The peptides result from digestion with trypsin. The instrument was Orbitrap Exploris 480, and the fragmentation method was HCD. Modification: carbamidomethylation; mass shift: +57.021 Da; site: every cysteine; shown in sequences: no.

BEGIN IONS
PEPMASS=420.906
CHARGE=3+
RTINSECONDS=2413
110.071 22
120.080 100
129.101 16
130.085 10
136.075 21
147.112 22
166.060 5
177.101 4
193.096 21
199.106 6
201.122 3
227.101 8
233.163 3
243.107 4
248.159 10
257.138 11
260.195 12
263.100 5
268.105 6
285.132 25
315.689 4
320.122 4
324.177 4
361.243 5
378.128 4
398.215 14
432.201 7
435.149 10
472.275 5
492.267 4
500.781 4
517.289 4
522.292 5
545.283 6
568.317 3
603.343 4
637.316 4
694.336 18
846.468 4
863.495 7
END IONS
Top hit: IFHFINQLTK (99%)
PTMs: none; Formula: C61H93N15O14; Intensity explained: 66%; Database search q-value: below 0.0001; Observed mass: 1259.696 Da; Order taken from the database: I1-F2, N6-Q7
Annotated peaks: 110.071 = H immonium, 120.080 = F immonium, 129.101 = y1-18, 130.085 = y1-17, 147.112 = y1, 233.163 = a2, 243.107 = NQ internal, 248.159 = y2, 257.138 = FH-28 internal, 285.132 = FH internal, 361.243 = y3, 398.215 = b3, 432.201 = FHF internal, 472.275 = y4-17, 492.267 = y8-17^2, 500.781 = y8^2, 517.289 = a4, 545.283 = b4, 603.343 = y5, 846.468 = y7-17, 863.495 = y7